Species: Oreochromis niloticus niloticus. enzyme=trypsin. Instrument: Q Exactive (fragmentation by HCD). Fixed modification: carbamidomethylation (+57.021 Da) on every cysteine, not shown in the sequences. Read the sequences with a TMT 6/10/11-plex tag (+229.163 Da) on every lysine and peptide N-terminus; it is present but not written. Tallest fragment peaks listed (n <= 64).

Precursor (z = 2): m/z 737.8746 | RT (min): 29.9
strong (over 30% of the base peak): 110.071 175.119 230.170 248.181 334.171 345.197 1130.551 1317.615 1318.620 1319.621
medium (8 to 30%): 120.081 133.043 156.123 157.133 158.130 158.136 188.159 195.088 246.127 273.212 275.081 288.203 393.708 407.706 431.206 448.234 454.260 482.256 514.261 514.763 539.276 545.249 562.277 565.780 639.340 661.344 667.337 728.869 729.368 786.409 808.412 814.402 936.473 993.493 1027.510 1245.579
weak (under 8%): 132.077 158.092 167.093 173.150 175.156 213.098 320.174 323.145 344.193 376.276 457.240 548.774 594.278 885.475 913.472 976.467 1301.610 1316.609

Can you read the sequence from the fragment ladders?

Converting the precursor at m/z 737.8746 (2+) to neutral mass gives 1473.735 Da.

y series, C-terminal end first, starting from the mass of water plus a proton (19.018):
y1 175.119: +156.101 = R
y2 288.203: +113.084 = L/I
y3 448.234: +160.031 = C(+57.02)
y4 562.277: +114.043 = N
y5 661.344: +99.067 = V
y6 808.412: +147.068 = F
y7 936.473: +128.061 = Q
y8 993.493: +57.020 = G
y9 1130.551: +137.058 = H
Taking the last y ion from MH+ leaves 344.19 = D with the terminal +229.16

b ladder from the N-terminus, baseline proton = 1.007:
b1 345.197: +344.190 = D with the terminal +229.16
b2 482.256: +137.059 = H
b3 539.276: +57.020 = G
b4 667.337: +128.061 = Q
b5 814.402: +147.065 = F
b6 913.472: +99.070 = V
b7 1027.510: +114.038 = N
How far from the last b ion to MH+ minus water? 429.22 = unidentified residues

DHGQFVNCIR is the matched peptide, and its calculated mass is 1473.735 Da. Telling L from I takes more than these masses.

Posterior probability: 0.99
Interpreted peaks:
110.071,imm H
120.081,imm F
133.043,imm C(cam)
158.092,y1-NH3
167.093,internal HG-CO
175.119,y1
195.088,internal HG
230.170,cleaved tag
275.081,internal NC
288.203,y2
323.145,internal HGQ
345.197,b1
407.706,b5++
431.206,y3-NH3
448.234,y3
454.260,a2
457.240,b6++
482.256,b2
514.261,b7++
539.276,b3
545.249,y4-NH3
562.277,y4
565.780,y9++
594.278,b8++
639.340,a4
661.344,y5
667.337,b4
728.869,precursor-H2O++
729.368,precursor-NH3++
786.409,a5
808.412,y6
814.402,b5
885.475,a6
913.472,b6
936.473,y7
976.467,y8-NH3
993.493,y8
1027.510,b7
1130.551,y9